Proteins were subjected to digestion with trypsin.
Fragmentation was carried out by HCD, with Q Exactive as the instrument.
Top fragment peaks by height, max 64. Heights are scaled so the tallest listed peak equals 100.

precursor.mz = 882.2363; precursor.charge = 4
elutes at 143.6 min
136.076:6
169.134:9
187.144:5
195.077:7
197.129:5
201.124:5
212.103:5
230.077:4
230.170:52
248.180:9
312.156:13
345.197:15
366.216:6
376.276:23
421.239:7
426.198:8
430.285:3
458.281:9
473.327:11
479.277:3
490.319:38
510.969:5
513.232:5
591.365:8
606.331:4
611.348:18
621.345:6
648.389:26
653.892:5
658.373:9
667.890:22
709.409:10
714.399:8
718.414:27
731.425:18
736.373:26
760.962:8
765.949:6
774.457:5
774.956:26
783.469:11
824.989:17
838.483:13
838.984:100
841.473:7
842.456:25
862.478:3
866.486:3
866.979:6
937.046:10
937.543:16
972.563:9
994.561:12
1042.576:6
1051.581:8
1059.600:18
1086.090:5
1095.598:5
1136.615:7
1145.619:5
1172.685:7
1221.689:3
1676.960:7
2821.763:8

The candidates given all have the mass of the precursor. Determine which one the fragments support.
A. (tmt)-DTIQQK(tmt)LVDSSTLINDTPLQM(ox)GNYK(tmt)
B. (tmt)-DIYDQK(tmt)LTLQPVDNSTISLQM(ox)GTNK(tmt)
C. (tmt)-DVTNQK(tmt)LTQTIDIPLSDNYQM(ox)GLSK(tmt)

Final answer: B, (tmt)-DIYDQK(tmt)LTLQPVDNSTISLQM(ox)GTNK(tmt). Matches among the b and y ions: 3 for A, 19 for B and 2 for C.

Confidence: confident
Fragment matches:
136.076 → immonium Y
169.134 → int PV-CO
197.129 → int PV
201.124 → int IS
230.077 → int DN
230.170 → intact tag
312.156 → int PVD
345.197 → b1
376.276 → y1
426.198 → int PVDN
430.285 → a2
458.281 → b2
490.319 → y2
513.232 → int PVDNS
591.365 → y3
611.348 → b6(2+)
621.345 → b3
648.389 → y4
667.890 → b7(2+)
709.409 → b8-H2O(2+)
718.414 → b8(2+)
731.425 → y5-CH4SO
736.373 → b4
765.949 → b9-H2O(2+)
774.956 → b9(2+)
838.984 → b10(2+)
937.046 → b12(2+)
937.543 → b12(2+) 13C
972.563 → y7-CH4SO
994.561 → b13(2+)
1042.576 → b14-H2O(2+)
1051.581 → b14(2+)
1059.600 → y8-CH4SO
1086.090 → b15-H2O(2+)
1136.615 → b16-H2O(2+)
1145.619 → b16(2+)
1172.685 → y9-CH4SO
1221.689 → b6
1676.960 → b10